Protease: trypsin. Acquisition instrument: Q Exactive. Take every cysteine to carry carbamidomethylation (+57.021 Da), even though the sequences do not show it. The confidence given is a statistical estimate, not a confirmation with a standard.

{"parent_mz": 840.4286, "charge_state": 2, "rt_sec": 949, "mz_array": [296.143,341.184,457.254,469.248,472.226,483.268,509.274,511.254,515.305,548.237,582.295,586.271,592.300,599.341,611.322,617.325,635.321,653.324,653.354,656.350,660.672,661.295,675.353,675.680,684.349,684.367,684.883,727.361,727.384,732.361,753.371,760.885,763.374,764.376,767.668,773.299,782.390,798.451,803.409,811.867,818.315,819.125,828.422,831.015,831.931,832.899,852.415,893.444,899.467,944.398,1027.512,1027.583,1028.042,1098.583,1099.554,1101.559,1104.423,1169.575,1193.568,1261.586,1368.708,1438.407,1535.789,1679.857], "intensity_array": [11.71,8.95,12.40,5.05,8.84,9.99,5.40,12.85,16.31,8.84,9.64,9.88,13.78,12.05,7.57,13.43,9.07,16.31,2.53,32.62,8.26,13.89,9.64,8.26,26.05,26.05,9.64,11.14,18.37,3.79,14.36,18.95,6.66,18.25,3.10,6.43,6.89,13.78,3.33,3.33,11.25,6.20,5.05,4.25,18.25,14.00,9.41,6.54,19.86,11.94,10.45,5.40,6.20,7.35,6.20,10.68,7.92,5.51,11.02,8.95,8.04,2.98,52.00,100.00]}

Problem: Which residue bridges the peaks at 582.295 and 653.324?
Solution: That is a gap of 71.029, so it matches alanine (A) (residue mass 71.037).

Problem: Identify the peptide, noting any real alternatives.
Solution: GSPAPTAAQATAGAANAPR
Certainty: very strong
Runners-up: n/a

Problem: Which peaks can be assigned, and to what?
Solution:
mz,ion
457.254,y4
656.350,y7
727.384,y8
828.422,y9
899.467,y10
1027.512,y11
1098.583,y12
684.349,y15^2+
1535.789,y17
511.254,b6
582.295,b7
653.324,b8
852.415,b10
675.353,y15-H2O^2+
803.409,y18-NH3^2+
635.321,b8-H2O
763.374,b9-H2O
341.184,APTA internal
509.274,PAPTAA internal

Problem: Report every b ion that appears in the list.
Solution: b6, b7, b8 and b10.

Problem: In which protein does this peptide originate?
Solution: Uncharacterized protein (CHLRE_07g332600v5, A0A2K3DK06), residues 3448 to 3466.

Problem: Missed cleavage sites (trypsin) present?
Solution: Missed sites: 0.